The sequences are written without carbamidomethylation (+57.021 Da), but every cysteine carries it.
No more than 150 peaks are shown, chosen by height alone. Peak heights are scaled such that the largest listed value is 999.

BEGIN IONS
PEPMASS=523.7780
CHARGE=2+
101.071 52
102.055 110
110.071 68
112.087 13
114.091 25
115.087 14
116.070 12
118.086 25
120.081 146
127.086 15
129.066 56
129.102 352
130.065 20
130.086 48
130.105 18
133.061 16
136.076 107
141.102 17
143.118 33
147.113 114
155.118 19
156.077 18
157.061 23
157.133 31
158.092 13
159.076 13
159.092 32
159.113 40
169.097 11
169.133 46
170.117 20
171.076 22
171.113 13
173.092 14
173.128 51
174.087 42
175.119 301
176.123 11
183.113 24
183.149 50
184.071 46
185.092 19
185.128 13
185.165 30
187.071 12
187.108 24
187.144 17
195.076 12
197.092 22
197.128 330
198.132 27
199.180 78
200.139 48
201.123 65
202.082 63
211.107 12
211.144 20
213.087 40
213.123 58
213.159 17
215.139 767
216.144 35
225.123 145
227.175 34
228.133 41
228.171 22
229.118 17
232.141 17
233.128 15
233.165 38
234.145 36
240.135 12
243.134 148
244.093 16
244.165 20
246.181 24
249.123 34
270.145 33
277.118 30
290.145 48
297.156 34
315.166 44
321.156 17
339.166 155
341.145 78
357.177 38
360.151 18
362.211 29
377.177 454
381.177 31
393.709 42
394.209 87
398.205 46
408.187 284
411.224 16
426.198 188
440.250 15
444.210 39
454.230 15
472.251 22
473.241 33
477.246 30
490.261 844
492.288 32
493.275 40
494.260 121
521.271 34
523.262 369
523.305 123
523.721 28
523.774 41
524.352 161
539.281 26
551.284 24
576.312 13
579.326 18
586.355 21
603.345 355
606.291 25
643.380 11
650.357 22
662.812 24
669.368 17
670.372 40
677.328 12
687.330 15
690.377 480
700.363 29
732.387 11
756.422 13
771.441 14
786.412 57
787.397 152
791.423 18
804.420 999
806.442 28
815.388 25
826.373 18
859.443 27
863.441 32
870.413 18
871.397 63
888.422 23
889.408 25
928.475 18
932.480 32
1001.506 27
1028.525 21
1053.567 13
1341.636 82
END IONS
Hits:
1) EINSLLSDR - 0.99
Modifications: none
Formula: C43H75N13O17
Explained intensity: 56%
Bond coverage: 7 of 8
Measured neutral mass: 1045.541 Da
Fragment assignments:
- a1, 102.055
- imm(R-17), 112.087
- y1-17, 158.092
- int. SL-28, 173.128
- int. NS-28, 174.087
- y1, 175.119
- y1 13C, 176.123
- int. SL-18, 183.113
- int. NS-18, 184.071
- int. LL-28, 199.180
- int. IN-28, 200.139
- int. SL, 201.123
- int. NS, 202.082
- a2, 215.139
- a2 13C, 216.144
- b2-18, 225.123
- int. LL, 227.175
- int. IN, 228.133
- b2, 243.134
- y2, 290.145
- int. INS-18, 297.156
- int. INS, 315.166
- b3-18, 339.166
- b3, 357.177
- y3-17, 360.151
- y3, 377.177
- y7-18^2, 393.709
- b4-18, 426.198
- b4, 444.210
- y4-18, 472.251
- y4, 490.261
- parent^2, 523.774
- b5-18, 539.281
- y5, 603.345
- b6, 670.372
- y6, 690.377
- y7-18, 786.412
- y7-17, 787.397
- y7, 804.420

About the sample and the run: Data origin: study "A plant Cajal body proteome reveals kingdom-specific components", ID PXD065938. Species: Nicotiana benthamiana. Conditions of this sample: material: leaf nuclear fractions and isolated Cajal bodies; extract: fluorescence-activated sorted nuclei and particles, crosslink reversed; method: label-free, Orbitrap Exploris 480, top20 HCD; pooled peak list. The proteins underwent trypsin digestion. The peak lists were processed by MaxQuant, which moves fragments of known charge to their 1+ m/z.